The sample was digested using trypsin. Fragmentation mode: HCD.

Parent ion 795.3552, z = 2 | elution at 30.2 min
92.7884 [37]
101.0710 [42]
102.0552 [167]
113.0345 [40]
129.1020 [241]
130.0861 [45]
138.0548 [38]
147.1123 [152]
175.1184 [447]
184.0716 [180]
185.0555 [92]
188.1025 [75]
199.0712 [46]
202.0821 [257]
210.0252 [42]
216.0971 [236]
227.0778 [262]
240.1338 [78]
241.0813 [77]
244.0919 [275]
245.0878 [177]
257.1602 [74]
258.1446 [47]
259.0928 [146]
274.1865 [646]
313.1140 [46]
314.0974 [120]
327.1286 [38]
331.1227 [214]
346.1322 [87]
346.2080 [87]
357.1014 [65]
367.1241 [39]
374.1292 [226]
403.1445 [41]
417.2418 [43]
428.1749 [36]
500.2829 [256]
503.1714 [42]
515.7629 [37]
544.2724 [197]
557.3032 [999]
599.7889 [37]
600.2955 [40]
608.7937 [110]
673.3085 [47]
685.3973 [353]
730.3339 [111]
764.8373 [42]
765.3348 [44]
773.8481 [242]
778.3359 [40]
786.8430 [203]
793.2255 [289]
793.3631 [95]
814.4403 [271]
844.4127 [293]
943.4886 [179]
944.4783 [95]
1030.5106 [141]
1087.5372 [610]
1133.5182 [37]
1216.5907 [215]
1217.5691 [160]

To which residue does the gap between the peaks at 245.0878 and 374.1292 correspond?
It works out to 129.0414, which fits glutamate (E) (residue mass 129.0426).

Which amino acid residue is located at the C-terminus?
R (arginine).

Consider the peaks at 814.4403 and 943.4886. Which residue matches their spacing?
Here the gap is 129.0483, a match for glutamate (E) with its residue mass of 129.0426.

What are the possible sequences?
  (+43.01)-SNEEGSEEKGPEVR | 99%

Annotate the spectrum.
102.0552  immonium E
175.1184  y1
216.0971  internal NE-CO
227.0778  b2-H2O
240.1338  internal EK-H2O
241.0813  internal EE-H2O
244.0919  internal NE
245.0878  b2
257.1602  y2-NH3
258.1446  internal EK
259.0928  internal EE
274.1865  y2
346.1322  a3
357.1014  b3-NH3
374.1292  b3
403.1445  internal EEGS
500.2829  y4
503.1714  b4
515.7629  y9^2
544.2724  y10^2
557.3032  y5
599.7889  y11-H2O^2
600.2955  y11-H2O^2+i
608.7937  y11^2
673.3085  y12^2
685.3973  y6
730.3339  y13^2
786.8430  p-NH3^2
814.4403  y7
943.4886  y8
1030.5106  y9
1087.5372  y10
1216.5907  y11

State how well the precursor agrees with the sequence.
Using the theoretical m/z of 795.3555, one obtains an error of -0.4 ppm.

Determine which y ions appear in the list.
y1, y2, y4, y5, y6, y7, y8, y9, y10, y11, y12 and y13.

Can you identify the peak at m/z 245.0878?
Assignment for m/z 245.0878: b2, i.e. the first 2 residues (SN), charge 1+.

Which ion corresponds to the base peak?
The signal at m/z 557.3032 is annotated y5: the last 5 residues (GPEVR), charge 1+.